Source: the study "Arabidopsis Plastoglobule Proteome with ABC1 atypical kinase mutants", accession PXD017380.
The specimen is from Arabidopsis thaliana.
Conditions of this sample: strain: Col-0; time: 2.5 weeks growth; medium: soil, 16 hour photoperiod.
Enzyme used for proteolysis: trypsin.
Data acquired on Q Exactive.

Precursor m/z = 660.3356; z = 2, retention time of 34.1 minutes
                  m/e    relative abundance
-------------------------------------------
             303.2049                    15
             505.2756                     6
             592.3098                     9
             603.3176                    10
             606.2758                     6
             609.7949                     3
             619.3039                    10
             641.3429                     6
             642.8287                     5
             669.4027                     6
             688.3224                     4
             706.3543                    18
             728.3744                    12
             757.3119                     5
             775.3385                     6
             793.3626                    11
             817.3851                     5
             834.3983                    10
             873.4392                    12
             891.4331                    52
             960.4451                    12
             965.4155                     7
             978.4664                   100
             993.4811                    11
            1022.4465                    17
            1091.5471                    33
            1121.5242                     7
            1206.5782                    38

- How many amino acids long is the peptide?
  Its length is 12 residues.

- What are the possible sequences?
  IDISGQNSW[+15.9949]VGK
Estimated confidence: 90%

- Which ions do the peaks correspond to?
  303.2049 -> y3+ | 505.2756 -> y4+ | 592.3098 -> y5+ | 706.3543 -> y6+ | 817.3851 -> y7-NH3+ | 891.4331 -> y8+ | 960.4451 -> y9-H2O+ | 978.4664 -> y9+ | 1091.5471 -> y10+ | 1206.5782 -> y11+

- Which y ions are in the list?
  y3, y4, y5, y6, y8, y9, y10 and y11.

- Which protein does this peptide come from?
  Triosephosphate isomerase, chloroplastic (TIM, Q9SKP6), residues 119 to 130.